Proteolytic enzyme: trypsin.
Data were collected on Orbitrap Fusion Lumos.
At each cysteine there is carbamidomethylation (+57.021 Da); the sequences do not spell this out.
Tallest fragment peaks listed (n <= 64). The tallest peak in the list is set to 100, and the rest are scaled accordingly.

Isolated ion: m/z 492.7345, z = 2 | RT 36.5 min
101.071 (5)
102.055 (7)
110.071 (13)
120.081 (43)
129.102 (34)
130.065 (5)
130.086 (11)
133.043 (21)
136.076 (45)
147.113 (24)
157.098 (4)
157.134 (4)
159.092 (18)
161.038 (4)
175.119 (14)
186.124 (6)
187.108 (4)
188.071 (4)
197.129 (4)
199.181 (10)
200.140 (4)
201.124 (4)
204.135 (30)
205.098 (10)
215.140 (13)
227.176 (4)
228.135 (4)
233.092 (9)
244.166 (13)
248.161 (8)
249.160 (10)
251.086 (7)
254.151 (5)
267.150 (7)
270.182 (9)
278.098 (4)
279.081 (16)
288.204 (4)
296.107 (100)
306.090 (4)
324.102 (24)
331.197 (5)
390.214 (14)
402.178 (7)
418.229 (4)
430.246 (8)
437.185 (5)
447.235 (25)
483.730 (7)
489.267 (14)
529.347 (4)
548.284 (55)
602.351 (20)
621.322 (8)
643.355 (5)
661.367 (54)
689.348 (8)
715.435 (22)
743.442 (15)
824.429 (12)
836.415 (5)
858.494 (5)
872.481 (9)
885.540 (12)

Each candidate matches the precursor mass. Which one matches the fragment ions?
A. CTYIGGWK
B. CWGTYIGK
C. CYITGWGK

Option C: CYITGWGK.

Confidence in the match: 99%
Fragment ions:
mz,ion
129.102,y1-H2O+
130.086,y1-NH3+
133.043,a1+
136.076,Y immonium
147.113,y1+
159.092,W immonium
186.124,y2-H2O+
187.108,y2-NH3+
197.129,int IT-H2O
204.135,y2+
215.140,int IT
296.107,a2+
306.090,b2-H2O+
324.102,b2+
390.214,y3+
402.178,int TGWG
437.185,b3+
447.235,y4+
483.730,precursor-H2O++
548.284,y5+
643.355,y6-H2O+
661.367,y6+
824.429,y7+